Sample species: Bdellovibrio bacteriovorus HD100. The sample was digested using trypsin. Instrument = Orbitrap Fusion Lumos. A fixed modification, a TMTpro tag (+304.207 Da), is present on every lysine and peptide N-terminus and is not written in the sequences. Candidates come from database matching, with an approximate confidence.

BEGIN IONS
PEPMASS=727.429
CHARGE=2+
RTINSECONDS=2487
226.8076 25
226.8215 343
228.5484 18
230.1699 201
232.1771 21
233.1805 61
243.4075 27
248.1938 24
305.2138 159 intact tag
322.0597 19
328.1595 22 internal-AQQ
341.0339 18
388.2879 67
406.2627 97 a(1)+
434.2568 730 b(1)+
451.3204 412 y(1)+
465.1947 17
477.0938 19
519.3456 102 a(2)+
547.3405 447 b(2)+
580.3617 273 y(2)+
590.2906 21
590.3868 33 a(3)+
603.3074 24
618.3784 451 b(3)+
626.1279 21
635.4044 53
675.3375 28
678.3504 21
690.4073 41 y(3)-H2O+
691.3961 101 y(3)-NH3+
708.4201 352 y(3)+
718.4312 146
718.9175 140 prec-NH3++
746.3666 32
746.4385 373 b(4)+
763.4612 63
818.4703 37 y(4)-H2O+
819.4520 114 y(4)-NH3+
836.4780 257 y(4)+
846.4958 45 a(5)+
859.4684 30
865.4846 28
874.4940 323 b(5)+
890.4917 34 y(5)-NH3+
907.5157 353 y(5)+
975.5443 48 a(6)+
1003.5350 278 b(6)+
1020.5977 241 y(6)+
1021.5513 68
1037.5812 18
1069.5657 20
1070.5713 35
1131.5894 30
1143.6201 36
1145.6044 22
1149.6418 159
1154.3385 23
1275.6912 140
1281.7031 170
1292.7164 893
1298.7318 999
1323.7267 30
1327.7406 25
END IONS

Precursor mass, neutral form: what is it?
M = (m/z − 1.00728) × 2 = 1452.843 Da.

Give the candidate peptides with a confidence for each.
EIAQQEK [0.99]

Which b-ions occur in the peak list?
b1, b2, b3, b4, b5 and b6.

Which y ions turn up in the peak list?
y1, y2, y3, y4, y5 and y6.